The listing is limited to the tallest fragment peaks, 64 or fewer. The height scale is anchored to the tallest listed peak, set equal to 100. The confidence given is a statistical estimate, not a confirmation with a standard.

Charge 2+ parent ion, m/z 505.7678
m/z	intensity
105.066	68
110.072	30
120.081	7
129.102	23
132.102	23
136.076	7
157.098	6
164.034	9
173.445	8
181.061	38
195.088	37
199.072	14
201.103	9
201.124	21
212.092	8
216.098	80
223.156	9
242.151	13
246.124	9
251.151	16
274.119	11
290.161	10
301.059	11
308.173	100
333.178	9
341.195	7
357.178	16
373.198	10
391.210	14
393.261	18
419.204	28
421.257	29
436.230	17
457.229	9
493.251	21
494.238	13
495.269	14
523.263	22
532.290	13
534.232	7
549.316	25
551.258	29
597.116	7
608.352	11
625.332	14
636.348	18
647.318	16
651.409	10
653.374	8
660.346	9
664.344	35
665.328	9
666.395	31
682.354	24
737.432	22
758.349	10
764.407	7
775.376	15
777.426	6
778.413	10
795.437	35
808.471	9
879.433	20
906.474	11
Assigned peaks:
132.102	y1
625.332	y5
682.354	y6
795.437	y7
216.098	b2
523.263	b5
636.348	b6
764.407	b7
879.433	b8
357.178	y3-H2O
664.344	y6-H2O
665.328	y6-NH3
777.426	y7-H2O
778.413	y7-NH3
906.474	y8-NH3
199.072	b2-NH3
495.269	a5
608.352	a6
308.173	IGH internal
421.257	IGHL internal
436.230	QIGH internal
494.238	HLQD internal
110.072	imm(H)
Likeliest peptide: SQIGHLQDL
Conf.: 99%
Calculated monoisotopic mass: 1009.5193 Da
Error: +1.8 ppm
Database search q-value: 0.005
From protein: Transient receptor potential cation channel subfamily M member 7 (TRPM7, Q96QT4)
Stretches of unproven order: S1-Q2

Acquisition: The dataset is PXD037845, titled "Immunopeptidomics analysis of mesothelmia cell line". Organism of origin: Homo sapiens. Peptides analyzed as is, no protease digest. Measured on Orbitrap Fusion.